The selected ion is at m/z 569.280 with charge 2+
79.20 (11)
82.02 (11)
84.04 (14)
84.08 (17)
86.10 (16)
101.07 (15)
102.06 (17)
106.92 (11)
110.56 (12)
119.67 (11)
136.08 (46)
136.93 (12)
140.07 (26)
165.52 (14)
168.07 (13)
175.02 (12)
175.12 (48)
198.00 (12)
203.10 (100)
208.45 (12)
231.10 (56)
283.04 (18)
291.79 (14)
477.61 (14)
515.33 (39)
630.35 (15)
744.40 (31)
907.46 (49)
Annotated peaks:
175.12  y1
515.33  y4
630.35  y5
744.40  y6
907.46  y7
231.10  b2
203.10  a2
84.04  immonium E-H2O
86.10  immonium L/I
101.07  immonium Q
102.06  immonium E
136.08  immonium Y
Rank 1: TEYNDQLVR (0.99)
Mods: none
Molecular formula: C48H76N14O18
Calculated mass: 1136.5462 Da
Protein match: Carnitine O-palmitoyltransferase 2, mitochondrial (CPT2, A0A671UYL3)
Species: Sparus aurata
Measured neutral mass: 1136.545 Da
Stretches of unproven order: T1-E2, Q6-V8

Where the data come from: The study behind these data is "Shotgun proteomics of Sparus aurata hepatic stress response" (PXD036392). Source organism: Sparus aurata. The protease here was trypsin. The instrument in this experiment was Q Exactive.